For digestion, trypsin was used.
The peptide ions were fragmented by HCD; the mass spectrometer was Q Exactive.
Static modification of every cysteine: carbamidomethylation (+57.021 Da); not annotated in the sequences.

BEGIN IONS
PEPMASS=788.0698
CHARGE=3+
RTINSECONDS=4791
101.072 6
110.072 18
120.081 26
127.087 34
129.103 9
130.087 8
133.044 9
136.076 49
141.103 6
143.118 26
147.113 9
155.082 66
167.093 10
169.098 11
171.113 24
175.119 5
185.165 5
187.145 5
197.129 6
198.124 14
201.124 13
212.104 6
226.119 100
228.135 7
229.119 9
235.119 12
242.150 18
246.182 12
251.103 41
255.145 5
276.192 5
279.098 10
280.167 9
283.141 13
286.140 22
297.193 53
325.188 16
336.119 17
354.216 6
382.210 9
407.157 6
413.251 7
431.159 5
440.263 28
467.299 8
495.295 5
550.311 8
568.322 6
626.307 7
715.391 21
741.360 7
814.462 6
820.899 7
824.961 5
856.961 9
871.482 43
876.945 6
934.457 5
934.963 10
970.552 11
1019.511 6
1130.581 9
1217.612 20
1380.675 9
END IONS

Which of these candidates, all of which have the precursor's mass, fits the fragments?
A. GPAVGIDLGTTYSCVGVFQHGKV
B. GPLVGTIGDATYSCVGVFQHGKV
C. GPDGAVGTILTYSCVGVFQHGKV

(A)
How many b and y ions does each candidate match? 19 for A, 12 for B and 12 for C.

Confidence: high
Ions assigned: 246.182 y2, 440.263 y4, 568.322 y5, 715.391 y6, 814.462 y7, 871.482 y8, 970.552 y9, 1130.581 y10, 1217.612 y11, 1380.675 y12, 741.360 y13++, 876.945 y16++, 934.457 y17++, 1019.511 y19++, 155.082 b2, 226.119 b3, 325.188 b4, 382.210 b5, 495.295 b6, 127.087 a2, 198.124 a3, 297.193 a4, 354.216 a5, 467.299 a6, 141.103 int PA-CO, 143.118 int AV-CO, 169.098 int PA, 171.113 int AV, 201.124 int ID-CO, 228.135 int AVG, 229.119 int ID, 251.103 int YS, 286.140 int GID, 101.072 Imm-Q, 110.072 Imm-H, 120.081 Imm-F, 133.044 Imm-C(cam), 136.076 Imm-Y, 934.963 y17++ iso1